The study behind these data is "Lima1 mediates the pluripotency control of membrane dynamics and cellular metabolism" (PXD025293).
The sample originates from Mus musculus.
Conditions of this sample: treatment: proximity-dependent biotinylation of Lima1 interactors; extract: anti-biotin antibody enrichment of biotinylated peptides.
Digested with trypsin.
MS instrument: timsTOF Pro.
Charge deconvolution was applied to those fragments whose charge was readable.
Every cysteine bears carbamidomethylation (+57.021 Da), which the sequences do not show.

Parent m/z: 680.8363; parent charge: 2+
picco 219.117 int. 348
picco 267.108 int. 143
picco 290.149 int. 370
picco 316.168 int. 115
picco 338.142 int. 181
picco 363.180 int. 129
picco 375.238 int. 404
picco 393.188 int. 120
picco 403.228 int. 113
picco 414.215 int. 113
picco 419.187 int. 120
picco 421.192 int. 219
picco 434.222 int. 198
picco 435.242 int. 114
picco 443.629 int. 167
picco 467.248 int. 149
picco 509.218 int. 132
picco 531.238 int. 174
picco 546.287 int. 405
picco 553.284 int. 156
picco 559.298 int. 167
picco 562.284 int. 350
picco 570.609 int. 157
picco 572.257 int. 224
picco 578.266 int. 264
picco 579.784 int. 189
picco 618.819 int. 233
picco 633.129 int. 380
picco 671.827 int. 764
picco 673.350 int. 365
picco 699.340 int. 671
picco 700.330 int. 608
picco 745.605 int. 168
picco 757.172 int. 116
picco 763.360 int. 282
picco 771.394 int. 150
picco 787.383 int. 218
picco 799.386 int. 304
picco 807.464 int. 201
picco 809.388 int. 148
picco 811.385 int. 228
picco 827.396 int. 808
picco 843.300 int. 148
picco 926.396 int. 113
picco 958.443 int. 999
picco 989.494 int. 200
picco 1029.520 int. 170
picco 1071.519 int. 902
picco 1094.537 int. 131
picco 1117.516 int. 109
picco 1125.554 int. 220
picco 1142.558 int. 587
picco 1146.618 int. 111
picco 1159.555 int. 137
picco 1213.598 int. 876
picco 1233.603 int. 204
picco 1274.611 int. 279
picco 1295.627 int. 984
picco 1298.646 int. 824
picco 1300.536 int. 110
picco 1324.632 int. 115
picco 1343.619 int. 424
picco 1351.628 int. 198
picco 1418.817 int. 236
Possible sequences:
- FAALMQHQATDK (near certain)
Monoisotopic mass: 1359.6605 Da | Error: -1.8 ppm | Organism: Mus musculus | Precursor neutral mass: 1359.658 Da
Annotated peaks: 363.18 y3, 434.22 y4, 562.28 y5, 699.34 y6, 827.40 y7, 958.44 y8, 1071.52 y9, 1142.56 y10, 1213.60 y11, 219.12 b2, 290.15 b3, 403.23 b4, 799.39 b7, 809.39 y7-H2O, 375.24 a4, 771.39 a7, 671.83 p-H2O++, 316.17 internal-ALM